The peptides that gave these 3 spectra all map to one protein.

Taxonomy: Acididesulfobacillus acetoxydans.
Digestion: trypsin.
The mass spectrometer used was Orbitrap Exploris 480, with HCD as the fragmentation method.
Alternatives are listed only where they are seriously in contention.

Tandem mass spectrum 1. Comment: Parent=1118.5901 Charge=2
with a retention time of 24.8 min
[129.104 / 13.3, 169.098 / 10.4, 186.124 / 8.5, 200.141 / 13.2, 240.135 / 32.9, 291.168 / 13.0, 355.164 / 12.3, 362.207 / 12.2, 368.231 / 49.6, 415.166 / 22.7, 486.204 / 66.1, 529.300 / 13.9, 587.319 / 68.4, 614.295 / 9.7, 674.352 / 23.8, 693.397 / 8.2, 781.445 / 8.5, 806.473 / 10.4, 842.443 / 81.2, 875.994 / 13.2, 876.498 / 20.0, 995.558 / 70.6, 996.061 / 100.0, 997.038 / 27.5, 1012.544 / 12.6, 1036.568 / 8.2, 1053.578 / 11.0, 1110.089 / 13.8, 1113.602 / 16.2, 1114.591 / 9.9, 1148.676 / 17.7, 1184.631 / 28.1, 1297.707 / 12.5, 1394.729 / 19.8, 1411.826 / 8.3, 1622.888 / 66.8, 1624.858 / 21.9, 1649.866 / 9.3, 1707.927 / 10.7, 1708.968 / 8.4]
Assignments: 291.17 is y3, 362.21 is y4, 587.32 is y7, 674.35 is y8, 842.44 is y10, 1012.54 is y12, 1113.60 is y13, 1184.63 is y14, 1297.71 is y15, 1622.89 is y18, 875.99 is y19++, 995.56 is y22++, 415.17 is b4, 486.20 is b5, 614.30 is b6, 1394.73 is b14, 1649.87 is b17, 129.10 is y1-H2O, 186.12 is y2-H2O, 1110.09 is parent-NH3++, 169.10 is PA internal, 200.14 is AK internal, 240.14 is PAA internal, 355.16 is DPAA internal, 368.23 is PAAK internal, 876.50 is y19++ isotope, 996.06 is y22++ isotope
Candidate peptides:
1) MDPAAKPDLLATGLPASPGAASGK, 99%

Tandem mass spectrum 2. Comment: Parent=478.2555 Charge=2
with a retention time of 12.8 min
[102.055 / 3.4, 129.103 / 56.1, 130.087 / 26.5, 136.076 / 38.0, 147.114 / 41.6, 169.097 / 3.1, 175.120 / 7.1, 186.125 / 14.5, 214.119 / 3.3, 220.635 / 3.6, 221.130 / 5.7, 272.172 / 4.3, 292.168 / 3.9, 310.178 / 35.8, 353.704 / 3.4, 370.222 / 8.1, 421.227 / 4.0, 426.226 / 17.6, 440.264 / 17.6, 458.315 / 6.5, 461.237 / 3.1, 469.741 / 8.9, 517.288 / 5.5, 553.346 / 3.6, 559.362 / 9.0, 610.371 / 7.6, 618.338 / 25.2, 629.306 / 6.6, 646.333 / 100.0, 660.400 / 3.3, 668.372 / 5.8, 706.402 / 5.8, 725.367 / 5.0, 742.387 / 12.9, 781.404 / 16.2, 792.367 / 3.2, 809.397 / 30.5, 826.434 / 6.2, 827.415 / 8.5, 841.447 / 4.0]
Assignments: 147.11 is y1, 310.18 is y2, 742.39 is y5, 841.45 is y6, 421.23 is y6++, 214.12 is b2, 370.22 is b3, 517.29 is b4, 646.33 is b5, 809.40 is b6, 129.10 is y1-H2O, 130.09 is y1-NH3, 292.17 is y2-H2O, 725.37 is y5-NH3, 629.31 is b5-NH3, 792.37 is b6-NH3, 186.13 is a2, 618.34 is a5, 781.40 is a6, 469.74 is parent-NH3++, 102.06 is imm E, 136.08 is imm Y
Candidate peptides:
1) NVRFEYK, 99%

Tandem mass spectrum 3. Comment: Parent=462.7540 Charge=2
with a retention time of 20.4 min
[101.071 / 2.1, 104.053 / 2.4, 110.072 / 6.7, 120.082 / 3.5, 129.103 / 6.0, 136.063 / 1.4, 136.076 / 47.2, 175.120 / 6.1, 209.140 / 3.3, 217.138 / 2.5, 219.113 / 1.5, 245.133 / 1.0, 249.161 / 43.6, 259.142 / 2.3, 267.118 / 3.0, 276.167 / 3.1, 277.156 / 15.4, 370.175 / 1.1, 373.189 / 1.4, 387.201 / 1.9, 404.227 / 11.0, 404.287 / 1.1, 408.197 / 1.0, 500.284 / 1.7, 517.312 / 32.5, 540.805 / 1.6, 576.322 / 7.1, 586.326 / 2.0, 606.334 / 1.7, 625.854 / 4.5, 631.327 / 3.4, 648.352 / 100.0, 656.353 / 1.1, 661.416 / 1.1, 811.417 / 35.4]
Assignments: 175.12 is y1, 276.17 is y2, 404.23 is y3, 517.31 is y4, 648.35 is y5, 811.42 is y6, 277.16 is b2, 408.20 is b3, 387.20 is y3-NH3, 500.28 is y4-NH3, 259.14 is b2-H2O, 631.33 is b5-H2O, 249.16 is a2, 217.14 is ML-CO internal, 245.13 is ML internal, 373.19 is MLQ internal, 101.07 is imm Q, 104.05 is imm M, 136.08 is imm Y
Candidate peptides:
1) LYMLQTR, 99%

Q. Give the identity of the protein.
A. Pyruvate, phosphate dikinase (DEACI_1288, A0A8S0X7P4).

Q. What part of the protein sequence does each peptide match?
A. LYMLQTR (329-335), MDPAAKPDLLATGLPASPGAASGK (379-402), NVRFEYK (736-742).

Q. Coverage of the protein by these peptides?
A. A total of 38 of 880 residues (4%).